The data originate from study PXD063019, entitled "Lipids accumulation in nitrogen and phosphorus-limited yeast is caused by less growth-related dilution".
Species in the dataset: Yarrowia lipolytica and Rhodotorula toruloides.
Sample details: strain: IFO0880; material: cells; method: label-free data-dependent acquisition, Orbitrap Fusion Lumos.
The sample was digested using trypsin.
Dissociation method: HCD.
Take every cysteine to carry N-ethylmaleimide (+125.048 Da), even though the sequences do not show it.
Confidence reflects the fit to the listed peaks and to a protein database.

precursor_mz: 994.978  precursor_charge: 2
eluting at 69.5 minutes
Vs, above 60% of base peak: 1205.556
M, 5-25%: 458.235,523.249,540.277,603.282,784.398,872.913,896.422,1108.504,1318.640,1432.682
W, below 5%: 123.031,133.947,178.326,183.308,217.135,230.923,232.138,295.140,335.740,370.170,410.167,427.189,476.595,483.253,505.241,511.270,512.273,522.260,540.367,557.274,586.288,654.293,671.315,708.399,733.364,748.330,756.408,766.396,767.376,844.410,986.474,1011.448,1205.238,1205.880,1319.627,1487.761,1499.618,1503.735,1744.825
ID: MLGPSANLPPDYFQPEGR
Posterior probability: 99%
PTMs: none
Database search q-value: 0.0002
Observed mass: 1987.941 Da
Matched peaks: a2 at 217.135, y2 at 232.138, internal-PSAN at 370.170, y4 at 458.235, internal-PSANL at 483.253, b6 at 557.274, y5 at 586.288, y10++ at 603.282, b7-NH3 at 654.293, b7 at 671.315, y6 at 733.364, internal-PPDYFQ at 748.330, a8 at 756.408, b8-H2O at 766.396, b8-NH3 at 767.376, b8 at 784.398, y15++ at 844.410, y16++ at 872.913, y7 at 896.422, parent-NH3++ at 986.474, y8 at 1011.448, y9 at 1108.504, y10 at 1205.556, y11 at 1318.640, y12 at 1432.682, y13 at 1503.735, y16 at 1744.825